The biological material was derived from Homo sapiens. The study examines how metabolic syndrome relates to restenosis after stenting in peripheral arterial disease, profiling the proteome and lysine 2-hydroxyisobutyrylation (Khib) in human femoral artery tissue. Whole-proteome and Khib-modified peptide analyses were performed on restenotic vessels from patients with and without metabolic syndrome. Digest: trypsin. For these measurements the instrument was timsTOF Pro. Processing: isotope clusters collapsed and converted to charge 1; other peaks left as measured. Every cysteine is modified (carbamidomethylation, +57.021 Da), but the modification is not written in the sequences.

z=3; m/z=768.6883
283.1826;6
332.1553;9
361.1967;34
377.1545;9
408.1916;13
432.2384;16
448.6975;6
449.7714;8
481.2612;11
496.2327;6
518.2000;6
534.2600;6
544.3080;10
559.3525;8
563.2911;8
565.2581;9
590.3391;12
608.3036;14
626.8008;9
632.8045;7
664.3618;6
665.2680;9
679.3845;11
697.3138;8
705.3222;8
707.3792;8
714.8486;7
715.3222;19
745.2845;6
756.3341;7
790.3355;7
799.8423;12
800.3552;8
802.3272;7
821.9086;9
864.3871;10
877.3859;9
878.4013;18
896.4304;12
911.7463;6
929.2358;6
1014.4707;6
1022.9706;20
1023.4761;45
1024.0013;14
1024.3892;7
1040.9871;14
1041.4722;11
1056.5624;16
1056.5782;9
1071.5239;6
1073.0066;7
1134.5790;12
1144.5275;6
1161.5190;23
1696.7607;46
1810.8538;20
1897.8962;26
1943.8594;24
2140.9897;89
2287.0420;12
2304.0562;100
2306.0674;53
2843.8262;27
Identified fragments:
ion	m/z
y2 +WR	361.1967
y6	877.3859
y8 +HF	1161.5190
y13	1696.7607
y17	2140.9897
b3 +YPF	408.1916
b5 +SI	608.3036
b6 +V	707.3792
b14²⁺	864.3871
b16 +TD	1943.8594
y5-NH3	697.3138
y12-H2O²⁺	790.3355
y14-H2O²⁺	896.4304
b12-H2O²⁺	705.3222
b15-H2O	1810.8538
a6	679.3845
precursor	2304.0562
internal PFSIV	544.3080
Top hit: YPFSIVSYADHFYHTDWR - 90%
Molecular formula: C111H142N26O29 | Theoretical neutral mass: 2303.0436 Da | Bond coverage: 8 of 17 | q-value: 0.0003 | Precursor neutral mass: 2303.043 Da | Order not fixed by the main ion series: P2-F3, S4-I5, S7-D10, H11-F12, Y13-H14, T15-D16, W17-R18